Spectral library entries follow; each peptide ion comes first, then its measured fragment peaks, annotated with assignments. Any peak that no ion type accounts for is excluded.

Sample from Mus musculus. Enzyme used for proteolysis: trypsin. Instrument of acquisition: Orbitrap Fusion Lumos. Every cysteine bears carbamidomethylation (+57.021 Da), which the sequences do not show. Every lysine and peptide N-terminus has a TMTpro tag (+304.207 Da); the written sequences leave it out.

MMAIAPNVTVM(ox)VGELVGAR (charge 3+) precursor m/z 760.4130
158.092, 3 y1-NH3
175.119, 14 y1
184.108, 6 int. PN-CO
212.103, 47 int. PN
300.155, 4 int. GEL
303.177, 10 y3
305.214, 11 intact tag
311.171, 15 int. PNV
402.245, 6 y4
408.259, 4 a1
412.218, 3 int. PNVT
436.254, 21 b1
515.329, 12 y5
567.294, 30 b2
610.337, 7 a3
638.331, 88 b3
644.371, 5 y6
701.393, 43 y7
723.421, 10 a4
751.415, 72 b4
800.461, 32 y8
822.452, 100 b5
883.497, 45 y9-CH4SO
947.496, 17 y9
982.565, 27 y10-CH4SO
1033.546, 9 b7
1046.563, 9 y10
1083.613, 42 y11-CH4SO
1147.610, 12 y11
1182.681, 10 y12-CH4SO
1296.722, 5 y13-CH4SO
1393.774, 13 y14-CH4SO
1457.774, 4 y14
Confidence in the match: very strong

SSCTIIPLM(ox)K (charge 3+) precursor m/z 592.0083
305.214, 37 intact tag
356.223, 11 y3(2+)
372.750, 11 y4-CH4SO(2+)
392.246, 32 b1
404.749, 19 y4(2+)
451.319, 100 y1
461.267, 12 b2-H2O
479.278, 35 b2
534.356, 40 y2-CH4SO
598.354, 45 y2
639.308, 33 b3
647.440, 15 y3-CH4SO
711.438, 12 y3
712.361, 17 a4
722.345, 46 b4-H2O
740.355, 95 b4
744.493, 72 y4-CH4SO
808.490, 34 y4
825.444, 26 a5
835.427, 13 b5-H2O
853.439, 63 b5
966.521, 13 b6
Confidence in the match: very strong

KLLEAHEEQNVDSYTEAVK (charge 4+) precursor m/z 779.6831
110.071, 45 immonium H
136.075, 26 immonium Y
203.102, 8 int. TE-CO
209.103, 6 int. AH
231.097, 9 int. TE
243.108, 4 int. QN
265.118, 4 int. YT
302.134, 5 int. VDS
305.214, 33 intact tag
338.145, 9 int. EAH
369.261, 4 b1(2+)
451.319, 85 y1
550.387, 37 y2
621.424, 28 y3
732.459, 4 y4-H2O
737.515, 6 b1
750.466, 13 y4
843.985, 7 b9(2+)
850.599, 16 b2
851.512, 9 y5
963.683, 15 b3
1092.725, 58 b4
1163.762, 100 b5
1272.827, 32 a6
1300.820, 49 b6
1429.863, 50 b7
1558.906, 31 b8
1686.964, 21 b9
1801.005, 23 b10
Confidence in the match: very strong